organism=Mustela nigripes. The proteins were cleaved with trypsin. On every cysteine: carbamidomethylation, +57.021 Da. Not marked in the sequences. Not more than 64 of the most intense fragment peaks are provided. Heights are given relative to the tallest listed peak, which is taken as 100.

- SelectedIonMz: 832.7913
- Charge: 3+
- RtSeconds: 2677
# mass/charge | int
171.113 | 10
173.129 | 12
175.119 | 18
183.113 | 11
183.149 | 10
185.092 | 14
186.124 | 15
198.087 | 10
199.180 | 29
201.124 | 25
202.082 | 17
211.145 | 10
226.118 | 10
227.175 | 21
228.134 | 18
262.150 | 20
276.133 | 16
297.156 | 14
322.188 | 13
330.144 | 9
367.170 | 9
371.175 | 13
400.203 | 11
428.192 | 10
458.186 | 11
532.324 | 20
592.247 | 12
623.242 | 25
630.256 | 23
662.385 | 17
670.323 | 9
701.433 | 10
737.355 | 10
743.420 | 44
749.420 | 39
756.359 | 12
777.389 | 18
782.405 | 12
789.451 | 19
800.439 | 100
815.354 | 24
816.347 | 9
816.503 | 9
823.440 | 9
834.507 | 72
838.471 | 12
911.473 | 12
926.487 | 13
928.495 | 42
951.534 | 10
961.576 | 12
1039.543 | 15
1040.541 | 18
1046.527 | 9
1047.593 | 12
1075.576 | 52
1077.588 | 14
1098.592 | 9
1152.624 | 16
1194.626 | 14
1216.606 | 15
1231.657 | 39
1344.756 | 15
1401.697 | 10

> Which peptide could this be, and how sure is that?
{"IIKEPAQDSGLLGVFQGPNPLFR": 0.99}

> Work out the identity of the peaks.
y7 at 800.439, y9 at 1075.576, y6 at 743.420, y8 at 928.495, y11 at 1231.657, y14-NH3 2+ at 749.420, a2 at 199.180, b2 at 227.175, y4 at 532.324, y1 at 175.119, b10 isotope at 1040.541, internal FQ at 276.133, b11 at 1152.624, y12 at 1344.756, b10 at 1039.543, internal PAQ at 297.156, y2 at 322.188, y8-NH3 at 911.473, internal PL-CO at 183.149, internal PL at 211.145, internal GL at 171.113

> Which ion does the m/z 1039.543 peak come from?
You are looking at b10 at m/z 1039.543, which corresponds to the first 10 residues (IIKEPAQDSG), charge 1+.

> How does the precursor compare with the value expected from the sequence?
Calculated m/z: 832.7918; error: -0.6 ppm.

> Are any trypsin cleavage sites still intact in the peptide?
It contains 1, located after K3.

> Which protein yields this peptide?
Isochorismatase domain-containing protein 2 (ISOC2, A0A8U0T6D2, Mustela putorius), residues 182 to 204.